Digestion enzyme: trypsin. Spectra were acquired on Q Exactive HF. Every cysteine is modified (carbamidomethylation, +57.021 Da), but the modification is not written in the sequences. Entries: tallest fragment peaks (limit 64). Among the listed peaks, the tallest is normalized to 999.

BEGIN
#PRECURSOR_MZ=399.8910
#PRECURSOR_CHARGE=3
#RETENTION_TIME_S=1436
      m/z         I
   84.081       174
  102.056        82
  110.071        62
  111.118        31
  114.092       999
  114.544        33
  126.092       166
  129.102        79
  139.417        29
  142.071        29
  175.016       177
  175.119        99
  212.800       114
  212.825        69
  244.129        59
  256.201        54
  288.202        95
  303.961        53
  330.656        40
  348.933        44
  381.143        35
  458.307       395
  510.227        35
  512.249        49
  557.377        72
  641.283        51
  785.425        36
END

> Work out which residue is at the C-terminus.
Arginine, written R.

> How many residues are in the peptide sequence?
10 residues in total.

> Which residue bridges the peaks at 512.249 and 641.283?
The two peaks differ by 129.034; this matches glutamate (E), residue mass 129.043.

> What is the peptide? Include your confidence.
KDPGNEVK[Acetyl]LR, probability 99%

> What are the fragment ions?
175.12  y1
288.20  y2
458.31  y3
557.38  y4
244.13  b2
512.25  b5
641.28  b6
84.08  immonium K-NH3
102.06  immonium E
126.09  immonium K(ac)-NH3

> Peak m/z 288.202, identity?
m/z 288.202 corresponds to y2, i.e. the last 2 residues (LR), charge 1+.